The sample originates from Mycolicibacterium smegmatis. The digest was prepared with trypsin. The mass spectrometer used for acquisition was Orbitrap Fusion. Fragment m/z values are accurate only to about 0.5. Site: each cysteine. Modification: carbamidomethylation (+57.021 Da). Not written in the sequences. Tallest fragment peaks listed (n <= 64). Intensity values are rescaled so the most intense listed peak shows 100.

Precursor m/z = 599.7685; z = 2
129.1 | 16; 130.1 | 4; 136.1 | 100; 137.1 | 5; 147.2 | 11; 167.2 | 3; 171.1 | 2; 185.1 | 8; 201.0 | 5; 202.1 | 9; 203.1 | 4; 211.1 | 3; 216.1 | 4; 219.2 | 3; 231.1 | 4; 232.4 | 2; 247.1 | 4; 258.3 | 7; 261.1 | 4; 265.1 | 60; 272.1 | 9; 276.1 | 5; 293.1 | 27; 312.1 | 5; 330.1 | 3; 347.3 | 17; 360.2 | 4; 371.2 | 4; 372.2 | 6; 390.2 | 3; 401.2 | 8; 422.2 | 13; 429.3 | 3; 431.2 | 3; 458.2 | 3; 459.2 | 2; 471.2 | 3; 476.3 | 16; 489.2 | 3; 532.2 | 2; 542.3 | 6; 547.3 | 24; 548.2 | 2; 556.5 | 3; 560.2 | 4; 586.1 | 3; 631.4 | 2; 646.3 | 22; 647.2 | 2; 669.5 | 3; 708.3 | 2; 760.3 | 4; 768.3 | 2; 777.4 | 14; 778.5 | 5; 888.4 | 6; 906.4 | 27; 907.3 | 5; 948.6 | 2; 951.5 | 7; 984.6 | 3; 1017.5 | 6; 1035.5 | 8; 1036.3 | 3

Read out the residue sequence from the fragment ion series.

The uncharged mass of the precursor at m/z 599.7685 (2+) is 1197.522 Da.

The y ladder begins at 19.018 (water plus a proton) and is read from the C-terminus:
y1 147.2: +128.2 = K/Q
y3 347.3: +200.1 = a gap consistent with A + E, or L/I + S, or T + V
y4 476.3: +129.0 = E
y5 547.3: +71.0 = A
y6 646.3: +99.0 = V
y7 777.4: +131.1 = M
y8 906.4: +129.0 = E
y9 1035.5: +129.1 = E
Subtract the last y ion from the whole peptide (MH+): 163.0 = Y

b ions, from the N-terminus, starting at a proton (1.007):
b2 293.1: +292.1 = a gap consistent with E + Y
b3 422.2: +129.1 = E

Result: YEEMVAE[gap 200.1](K/Q), incomplete where a mass is shown.

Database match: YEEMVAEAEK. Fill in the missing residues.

- AE: calculated 200.080, observed 200.1
Its calculated mass is 1197.522 Da, and the precursor gives 1197.522.

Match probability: 99%
Interpreted peaks: 129.1 is y1-H2O; 147.2 is y1; 258.3 is y2-H2O; 265.1 is a2; 293.1 is b2; 330.1 is y3-NH3; 347.3 is y3; 422.2 is b3; 458.2 is y4-H2O; 476.3 is y4; 547.3 is y5; 548.2 is y5 isotope; 646.3 is y6; 647.2 is y6 isotope; 760.3 is y7-NH3; 777.4 is y7; 778.5 is y7 isotope; 888.4 is y8-H2O; 906.4 is y8; 907.3 is y8 isotope; 1017.5 is y9-H2O; 1035.5 is y9; 1036.3 is y9 isotope